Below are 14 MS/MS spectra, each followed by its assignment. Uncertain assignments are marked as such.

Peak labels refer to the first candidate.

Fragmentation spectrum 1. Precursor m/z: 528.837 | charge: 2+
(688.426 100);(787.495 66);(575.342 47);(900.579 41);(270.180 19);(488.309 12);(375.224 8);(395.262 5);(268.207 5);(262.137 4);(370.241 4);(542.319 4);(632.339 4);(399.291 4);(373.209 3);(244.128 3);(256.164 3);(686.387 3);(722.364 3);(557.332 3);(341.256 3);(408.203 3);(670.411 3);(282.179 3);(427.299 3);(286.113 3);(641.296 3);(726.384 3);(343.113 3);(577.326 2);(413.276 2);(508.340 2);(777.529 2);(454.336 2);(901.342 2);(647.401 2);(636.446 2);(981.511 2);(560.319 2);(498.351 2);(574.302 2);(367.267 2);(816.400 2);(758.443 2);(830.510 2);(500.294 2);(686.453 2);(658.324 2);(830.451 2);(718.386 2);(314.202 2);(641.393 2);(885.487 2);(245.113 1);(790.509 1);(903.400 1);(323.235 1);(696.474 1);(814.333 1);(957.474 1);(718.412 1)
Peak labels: [(262.137, "y2"), (375.224, "y3"), (488.309, "y4"), (575.342, "y5"), (688.426, "y6"), (787.495, "y7"), (900.579, "y8"), (270.180, "b3"), (244.128, "y2-18"), (245.113, "y2-17"), (557.332, "y5-18"), (670.411, "y6-18"), (777.529, "b8-18"), (413.276, "int LVLS")]
Best candidate: GVLVLSLLDK (very strong, 99%)
Cleavages seen: 7 of 9
Protein match: Caveolae-associated protein 1 (CAVIN1, Q6NZI2)
Position in protein: 51-60
Species: Homo sapiens
Residues whose order the peaks leave open: G1-V2, D9-K10

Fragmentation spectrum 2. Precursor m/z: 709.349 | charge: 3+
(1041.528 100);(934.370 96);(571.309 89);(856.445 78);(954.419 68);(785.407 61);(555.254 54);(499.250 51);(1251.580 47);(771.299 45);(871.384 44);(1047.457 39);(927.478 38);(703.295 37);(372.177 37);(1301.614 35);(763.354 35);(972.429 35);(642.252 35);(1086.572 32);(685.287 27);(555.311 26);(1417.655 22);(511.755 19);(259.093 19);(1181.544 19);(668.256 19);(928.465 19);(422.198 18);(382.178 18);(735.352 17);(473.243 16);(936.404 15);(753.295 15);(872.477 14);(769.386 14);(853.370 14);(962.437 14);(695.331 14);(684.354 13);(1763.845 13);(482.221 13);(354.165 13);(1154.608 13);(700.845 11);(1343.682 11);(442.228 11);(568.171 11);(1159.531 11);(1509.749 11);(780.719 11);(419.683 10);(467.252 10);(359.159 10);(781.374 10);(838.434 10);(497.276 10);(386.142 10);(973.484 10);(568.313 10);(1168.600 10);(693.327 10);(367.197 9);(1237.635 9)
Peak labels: [(442.228, "y4"), (555.311, "y5"), (684.354, "y6"), (785.407, "y7"), (856.445, "y8"), (927.478, "y9"), (1041.528, "y10"), (1154.608, "y11"), (769.386, "y15^2"), (703.295, "b6"), (871.384, "b8"), (972.429, "b9"), (838.434, "y8-18"), (1237.635, "y12-18"), (685.287, "b6-18"), (853.370, "b8-18"), (954.419, "b9-18"), (1181.544, "b11-18"), (497.276, "int PATIN"), (568.313, "int PATINA")]
Best candidate: EDKESNPATINAATELD[Dehydrated]TPK (weak, 45%); EDKESNPATINAATELDT[Dehydrated]PK (weak, 40%); anything else (very weak, 15%)
Protein match: Tenascin (TNC, P24821)
Position in protein: 970-989
Species: Homo sapiens

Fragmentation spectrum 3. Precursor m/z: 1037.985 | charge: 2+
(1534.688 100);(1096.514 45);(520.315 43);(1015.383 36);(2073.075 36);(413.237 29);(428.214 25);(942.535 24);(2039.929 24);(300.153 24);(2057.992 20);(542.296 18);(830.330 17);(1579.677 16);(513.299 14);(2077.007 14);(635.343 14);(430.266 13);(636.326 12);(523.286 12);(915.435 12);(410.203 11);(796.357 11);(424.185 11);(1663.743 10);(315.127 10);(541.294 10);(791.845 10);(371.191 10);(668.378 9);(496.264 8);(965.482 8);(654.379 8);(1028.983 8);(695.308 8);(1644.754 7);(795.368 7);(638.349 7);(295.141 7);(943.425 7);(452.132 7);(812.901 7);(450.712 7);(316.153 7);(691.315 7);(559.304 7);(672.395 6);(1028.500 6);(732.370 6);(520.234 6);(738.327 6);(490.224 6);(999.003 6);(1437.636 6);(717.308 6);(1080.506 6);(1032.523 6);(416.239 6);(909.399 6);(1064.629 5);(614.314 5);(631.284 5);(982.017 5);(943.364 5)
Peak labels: [(520.315, "y4"), (635.343, "y5"), (795.368, "y6"), (965.482, "y8"), (1080.506, "y9"), (1437.636, "y12"), (1534.688, "y13"), (300.153, "b3"), (413.237, "b4"), (541.294, "b5"), (638.349, "b6"), (1644.754, "y14-18"), (523.286, "b5-18"), (1028.983, "precursor-18^2"), (371.191, "int ELQ")]
Best candidate: GLELQPQDNN[Deamidated]GLC[Carbamidomethyl]DPYIK (strong, 90%)
Cleavages seen: 9 of 17
Protein match: Myoferlin (MYOF, Q9NZM1)
Position in protein: 1562-1579
Species: Homo sapiens
Residues whose order the peaks leave open: G1-E3, Q7-N9, G11-L12, P15-K18

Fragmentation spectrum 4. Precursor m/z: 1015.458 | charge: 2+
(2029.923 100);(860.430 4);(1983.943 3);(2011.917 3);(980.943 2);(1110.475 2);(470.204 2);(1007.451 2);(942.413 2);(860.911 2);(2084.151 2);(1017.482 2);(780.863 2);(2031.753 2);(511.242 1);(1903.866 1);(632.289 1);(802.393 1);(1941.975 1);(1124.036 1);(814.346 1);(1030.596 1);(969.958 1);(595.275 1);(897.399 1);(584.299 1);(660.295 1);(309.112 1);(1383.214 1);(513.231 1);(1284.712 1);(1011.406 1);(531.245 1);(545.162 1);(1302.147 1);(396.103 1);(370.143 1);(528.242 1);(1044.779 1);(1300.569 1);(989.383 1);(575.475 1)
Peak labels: [(470.204, "y3"), (531.245, "b5"), (632.289, "b6"), (802.393, "b8"), (595.275, "b11^2"), (780.863, "b14^2"), (942.413, "b16^2"), (513.231, "b5-18"), (1300.569, "b12-18"), (2029.923, "precursor")]
Best candidate: NLDSTTVAIHDEEIYC[Carbamidomethyl]K and a sodium ion in place of a proton (+21.982 Da), position not fixed by the fragments (weak, 40%); anything else (weak, 60%)

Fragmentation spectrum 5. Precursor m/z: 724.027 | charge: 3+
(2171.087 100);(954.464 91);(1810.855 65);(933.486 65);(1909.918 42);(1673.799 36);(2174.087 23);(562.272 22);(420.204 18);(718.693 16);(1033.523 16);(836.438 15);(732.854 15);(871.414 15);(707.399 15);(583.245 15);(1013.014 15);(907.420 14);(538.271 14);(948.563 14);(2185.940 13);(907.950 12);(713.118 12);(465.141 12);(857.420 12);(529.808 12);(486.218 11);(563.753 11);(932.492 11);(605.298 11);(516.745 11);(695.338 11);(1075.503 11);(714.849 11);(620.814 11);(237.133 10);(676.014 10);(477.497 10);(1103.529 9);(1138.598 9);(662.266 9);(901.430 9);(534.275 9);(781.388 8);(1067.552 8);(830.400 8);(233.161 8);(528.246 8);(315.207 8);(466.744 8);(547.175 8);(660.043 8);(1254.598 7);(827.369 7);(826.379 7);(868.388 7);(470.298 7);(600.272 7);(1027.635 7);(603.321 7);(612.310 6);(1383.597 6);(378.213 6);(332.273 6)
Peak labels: [(857.420, "y7"), (954.464, "y8"), (1067.552, "y9"), (534.275, "y9^2"), (1138.598, "y10"), (1673.799, "y14"), (1810.855, "y15"), (612.310, "b5"), (516.745, "b8^2"), (1103.529, "b9"), (732.854, "b12^2"), (1909.918, "b16"), (420.204, "y7-18^2"), (233.161, "a2")]
Best candidate: FLVHDSFWALPEQFLGNK with a sodium ion in place of a proton (+21.982 Da); the site is not settled (strong, 90%)
Protein match: Basement membrane-specific heparan sulfate proteoglycan core protein (HSPG2, P98160)
Position in protein: 589-606
Species: Homo sapiens

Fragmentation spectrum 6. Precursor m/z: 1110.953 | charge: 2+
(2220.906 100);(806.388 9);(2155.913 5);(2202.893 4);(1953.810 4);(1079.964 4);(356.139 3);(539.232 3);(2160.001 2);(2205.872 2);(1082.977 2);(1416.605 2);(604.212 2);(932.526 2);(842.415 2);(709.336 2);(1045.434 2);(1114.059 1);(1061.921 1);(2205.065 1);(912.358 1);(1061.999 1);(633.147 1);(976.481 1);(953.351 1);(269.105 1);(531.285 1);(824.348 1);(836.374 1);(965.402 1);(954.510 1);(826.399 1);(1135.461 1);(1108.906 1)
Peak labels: [(539.232, "y4"), (709.336, "y6"), (806.388, "y7"), (1416.605, "y12"), (1045.434, "y18^2"), (269.105, "b2"), (356.139, "b3"), (2220.906, "precursor")]
Best candidate: MHSMNGFM[Oxidation]YGN[Deamidated]QPGLTMC[Carbamidomethyl]K (very weak, 25%); MHSMN[Deamidated]GFM[Oxidation]YGNQPGLTMC[Carbamidomethyl]K (very weak, 25%); MHSM[Oxidation]N[Deamidated]GFMYGNQPGLTMC[Carbamidomethyl]K (very weak, 15%); MHSMNGFM[Oxidation]YGNQ[Deamidated]PGLTMC[Carbamidomethyl]K (very weak, 10%); anything else (very weak, 25%)

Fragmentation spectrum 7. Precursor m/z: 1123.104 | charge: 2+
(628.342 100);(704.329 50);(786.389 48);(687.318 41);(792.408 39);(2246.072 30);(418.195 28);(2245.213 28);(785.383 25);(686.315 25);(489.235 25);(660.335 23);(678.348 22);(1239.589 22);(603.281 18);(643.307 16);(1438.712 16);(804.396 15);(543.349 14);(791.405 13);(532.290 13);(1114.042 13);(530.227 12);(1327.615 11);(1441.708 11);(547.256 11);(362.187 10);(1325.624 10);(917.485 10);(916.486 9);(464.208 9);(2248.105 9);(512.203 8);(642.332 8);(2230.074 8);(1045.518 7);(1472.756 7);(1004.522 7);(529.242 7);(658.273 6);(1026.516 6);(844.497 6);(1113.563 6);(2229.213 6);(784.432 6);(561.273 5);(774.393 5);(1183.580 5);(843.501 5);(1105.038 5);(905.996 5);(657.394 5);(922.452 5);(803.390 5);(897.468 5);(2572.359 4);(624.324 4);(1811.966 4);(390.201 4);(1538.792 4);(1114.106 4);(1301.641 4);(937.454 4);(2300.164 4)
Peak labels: [(543.349, "y5"), (657.394, "y6"), (843.501, "y8"), (784.432, "y15^2"), (464.208, "b4"), (678.348, "b6"), (547.256, "b5-18"), (660.335, "b6-18"), (1114.106, "precursor-18^2"), (2245.213, "precursor")]
Best candidate: QSTFTLPLSN[Deamidated]QLASVNPSLVK (very weak, 35%); QSTFTLPLSNQ[Deamidated]LASVNPSLVK (very weak, 10%); anything else (weak, 55%)

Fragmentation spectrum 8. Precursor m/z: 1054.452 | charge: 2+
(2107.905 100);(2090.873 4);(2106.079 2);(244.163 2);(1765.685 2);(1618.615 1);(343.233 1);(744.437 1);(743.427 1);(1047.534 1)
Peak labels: [(244.163, "y2"), (343.233, "y3"), (743.427, "y7"), (1765.685, "b15"), (1618.615, "b14-18"), (2107.905, "precursor")]
Best candidate: C[Carbamidomethyl]SYTEDAQC[Carbamidomethyl]IDGTIEVPK, carrying a sodium ion in place of a proton (+21.982 Da) at an undetermined site (weak, 40%); anything else (weak, 60%)

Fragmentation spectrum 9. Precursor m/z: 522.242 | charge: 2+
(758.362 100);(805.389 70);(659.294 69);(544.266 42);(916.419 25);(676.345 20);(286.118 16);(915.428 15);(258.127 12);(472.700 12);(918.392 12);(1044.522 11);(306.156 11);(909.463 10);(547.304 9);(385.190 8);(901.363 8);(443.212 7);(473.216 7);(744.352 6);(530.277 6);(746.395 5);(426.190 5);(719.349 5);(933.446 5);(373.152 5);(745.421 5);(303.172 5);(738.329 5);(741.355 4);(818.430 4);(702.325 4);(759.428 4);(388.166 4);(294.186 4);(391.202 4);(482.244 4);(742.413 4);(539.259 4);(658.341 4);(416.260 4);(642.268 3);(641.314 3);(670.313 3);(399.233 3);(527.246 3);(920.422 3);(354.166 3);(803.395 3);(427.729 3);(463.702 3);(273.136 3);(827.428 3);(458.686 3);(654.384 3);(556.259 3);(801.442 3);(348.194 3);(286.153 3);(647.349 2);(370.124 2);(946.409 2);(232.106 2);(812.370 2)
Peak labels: [(306.156, "y2"), (443.212, "y3"), (544.266, "y4"), (659.294, "y5"), (758.362, "y6"), (918.392, "y7"), (286.118, "b2"), (385.190, "b3"), (738.329, "b6"), (426.190, "y3-17"), (527.246, "y4-17"), (642.268, "y5-17"), (901.363, "y7-17"), (258.127, "a2")]
Best candidate: [Delta:H(2)C(2)]-VC[Carbamidomethyl]VDTHMR (strong, 85%); anything else (very weak, 15%)
Cleavages seen: 6 of 7
Residues whose order the peaks leave open: M7-R8

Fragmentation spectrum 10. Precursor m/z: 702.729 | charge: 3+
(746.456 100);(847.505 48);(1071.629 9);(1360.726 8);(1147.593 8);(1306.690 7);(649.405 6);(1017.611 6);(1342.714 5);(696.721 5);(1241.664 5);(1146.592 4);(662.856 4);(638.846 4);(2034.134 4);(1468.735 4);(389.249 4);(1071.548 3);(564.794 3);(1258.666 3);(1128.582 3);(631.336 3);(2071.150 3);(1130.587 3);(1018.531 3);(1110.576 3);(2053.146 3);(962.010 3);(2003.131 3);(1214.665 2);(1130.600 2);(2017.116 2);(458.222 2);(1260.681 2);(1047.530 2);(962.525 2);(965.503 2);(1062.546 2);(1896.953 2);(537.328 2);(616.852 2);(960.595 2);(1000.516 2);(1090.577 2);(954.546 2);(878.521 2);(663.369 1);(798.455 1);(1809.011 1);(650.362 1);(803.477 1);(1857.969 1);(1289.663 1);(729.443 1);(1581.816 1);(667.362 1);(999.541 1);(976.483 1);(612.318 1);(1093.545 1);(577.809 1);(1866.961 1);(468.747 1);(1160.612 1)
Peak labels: [(389.249, "y3"), (649.405, "y5"), (746.456, "y6"), (847.505, "y7"), (960.595, "y8"), (1017.611, "y9"), (1018.531, "b8"), (1146.592, "b10"), (1360.726, "b12"), (1071.629, "y10-17"), (798.455, "b6-18"), (1000.516, "b8-18"), (1128.582, "b10-18"), (564.794, "b10-18^2"), (1241.664, "b11-18"), (1342.714, "b12-18"), (696.721, "precursor-18^3")]
Best candidate: EAVLK[Hex]LSDAGITPLFLTR (very weak, 25%); anything else (moderate, 75%)

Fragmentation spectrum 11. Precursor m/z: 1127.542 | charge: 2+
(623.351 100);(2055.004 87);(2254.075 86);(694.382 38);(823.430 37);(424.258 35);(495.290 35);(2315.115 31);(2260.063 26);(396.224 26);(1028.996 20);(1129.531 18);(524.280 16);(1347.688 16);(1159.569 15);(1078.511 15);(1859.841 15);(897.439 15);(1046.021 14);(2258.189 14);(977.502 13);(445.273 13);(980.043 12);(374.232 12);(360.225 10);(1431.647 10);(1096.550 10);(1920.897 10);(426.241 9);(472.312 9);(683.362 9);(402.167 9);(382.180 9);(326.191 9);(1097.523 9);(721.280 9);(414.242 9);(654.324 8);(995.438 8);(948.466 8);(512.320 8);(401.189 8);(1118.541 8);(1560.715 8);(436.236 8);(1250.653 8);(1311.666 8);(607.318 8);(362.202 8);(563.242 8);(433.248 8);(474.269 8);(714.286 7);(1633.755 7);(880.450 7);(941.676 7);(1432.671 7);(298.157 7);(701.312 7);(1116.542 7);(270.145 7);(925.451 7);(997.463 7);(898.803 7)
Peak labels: [(445.273, "y5"), (1431.647, "y14"), (1560.715, "y15"), (2055.004, "y20"), (396.224, "b4"), (524.280, "b5"), (623.351, "b6"), (694.382, "b7"), (823.430, "b8"), (880.450, "b9"), (1078.511, "b11-18"), (1118.541, "precursor-18^2"), (2254.075, "precursor"), (424.258, "int PVQV"), (495.290, "int PVQVA"), (714.286, "int PD[Dehydrated]GFWE")]
Best candidate: AQPVQVAEGSEPD[Dehydrated]GFWEALGGK (very weak, 10%); AQPVQVAEGS[Dehydrated]EPDGFWEALGGK (very weak, 10%); AQPVQVAEGSE[Dehydrated]PDGFWEALGGK (very weak, 5%); AQPVQVAEGSEPDGFWE[Dehydrated]ALGGK (very weak, 5%); anything else (moderate, 70%)

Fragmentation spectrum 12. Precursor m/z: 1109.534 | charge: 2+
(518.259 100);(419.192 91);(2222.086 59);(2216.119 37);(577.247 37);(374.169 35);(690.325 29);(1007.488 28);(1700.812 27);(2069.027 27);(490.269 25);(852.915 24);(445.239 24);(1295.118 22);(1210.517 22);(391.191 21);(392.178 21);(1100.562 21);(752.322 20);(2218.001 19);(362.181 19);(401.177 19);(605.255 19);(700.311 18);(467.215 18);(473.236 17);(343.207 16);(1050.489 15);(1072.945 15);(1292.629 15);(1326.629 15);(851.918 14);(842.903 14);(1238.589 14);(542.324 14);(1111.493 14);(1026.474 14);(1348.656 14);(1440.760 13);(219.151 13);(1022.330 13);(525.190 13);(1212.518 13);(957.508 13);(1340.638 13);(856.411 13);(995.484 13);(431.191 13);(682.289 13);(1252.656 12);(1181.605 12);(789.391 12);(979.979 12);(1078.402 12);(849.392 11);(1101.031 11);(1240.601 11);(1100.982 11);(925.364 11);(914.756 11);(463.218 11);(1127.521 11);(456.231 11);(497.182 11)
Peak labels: [(577.247, "y5"), (690.325, "y6"), (789.391, "y7"), (1100.562, "y10"), (1700.812, "y15"), (419.192, "b4"), (518.259, "b5"), (2069.027, "b19"), (1326.629, "y12-17"), (401.177, "b4-18"), (490.269, "a5"), (1101.031, "precursor-17^2")]
Best candidate: GDVFVPMESRPDVVLQGNQM (weak, 55%); anything else (weak, 45%)

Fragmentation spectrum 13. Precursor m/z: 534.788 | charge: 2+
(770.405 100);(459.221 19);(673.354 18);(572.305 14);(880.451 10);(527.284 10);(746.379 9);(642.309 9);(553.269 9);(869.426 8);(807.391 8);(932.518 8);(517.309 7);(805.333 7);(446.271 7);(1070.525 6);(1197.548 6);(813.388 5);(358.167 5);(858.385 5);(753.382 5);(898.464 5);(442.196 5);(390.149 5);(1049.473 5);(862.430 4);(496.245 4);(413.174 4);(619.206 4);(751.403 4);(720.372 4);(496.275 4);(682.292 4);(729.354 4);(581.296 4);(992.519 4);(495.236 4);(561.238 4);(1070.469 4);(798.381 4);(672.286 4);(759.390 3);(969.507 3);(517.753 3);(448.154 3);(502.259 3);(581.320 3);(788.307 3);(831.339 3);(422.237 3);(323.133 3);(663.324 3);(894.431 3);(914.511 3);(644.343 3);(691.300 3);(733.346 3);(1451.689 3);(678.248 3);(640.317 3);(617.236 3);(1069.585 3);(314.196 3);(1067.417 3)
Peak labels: [(459.221, "y4"), (572.305, "y5"), (673.354, "y6"), (770.405, "y7"), (898.464, "y8"), (969.507, "y9"), (442.196, "y4-17"), (753.382, "y7-17"), (880.451, "y8-18")]
Best candidate: VAQPTITD[Dehydrated]NK (moderate, 75%); VAQPTIT[Dehydrated]DNK (very weak, 10%); anything else (very weak, 15%)
Protein match: Filamin-A (FLNA, P21333)
Position in protein: 1815-1824
Species: Homo sapiens

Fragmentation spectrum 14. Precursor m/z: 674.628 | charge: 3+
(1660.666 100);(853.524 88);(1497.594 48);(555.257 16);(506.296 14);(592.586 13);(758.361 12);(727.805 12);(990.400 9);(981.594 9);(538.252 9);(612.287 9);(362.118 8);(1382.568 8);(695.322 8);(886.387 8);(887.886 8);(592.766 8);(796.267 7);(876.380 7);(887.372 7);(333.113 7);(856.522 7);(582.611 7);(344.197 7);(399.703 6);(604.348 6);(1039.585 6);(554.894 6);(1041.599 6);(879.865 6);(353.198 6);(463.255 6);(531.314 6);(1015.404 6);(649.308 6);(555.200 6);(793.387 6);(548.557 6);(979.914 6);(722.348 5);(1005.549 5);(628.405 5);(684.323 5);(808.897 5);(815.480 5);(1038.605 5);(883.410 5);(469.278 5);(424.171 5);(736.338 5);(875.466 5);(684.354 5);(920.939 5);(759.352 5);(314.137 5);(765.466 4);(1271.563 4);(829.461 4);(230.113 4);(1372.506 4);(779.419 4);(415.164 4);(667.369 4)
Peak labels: [(555.257, "y5"), (759.352, "y7"), (1382.568, "y12"), (1497.594, "y13"), (1660.666, "y14"), (887.372, "y15^2"), (684.323, "y6-18"), (344.197, "b3-18"), (736.338, "b6-18"), (1015.404, "b8-17")]
Best candidate: FTIYN[Deamidated]NMFC[Carbamidomethyl]AGFHEGGR (weak, 55%); FTIYNN[Deamidated]MFC[Carbamidomethyl]AGFHEGGR (very weak, 15%); anything else (very weak, 30%)

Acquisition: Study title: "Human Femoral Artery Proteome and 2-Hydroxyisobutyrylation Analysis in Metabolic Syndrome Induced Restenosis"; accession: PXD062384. Taxon: Homo sapiens. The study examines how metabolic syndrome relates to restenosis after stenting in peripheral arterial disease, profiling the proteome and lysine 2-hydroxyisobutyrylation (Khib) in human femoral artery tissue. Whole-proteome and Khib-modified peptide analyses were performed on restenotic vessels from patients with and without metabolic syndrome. Peptides were generated by digestion with trypsin. Spectra were acquired on timsTOF Pro. These are deconvoluted peaks, so an ion of higher charge, the precursor included, can appear at its 1+ m/z.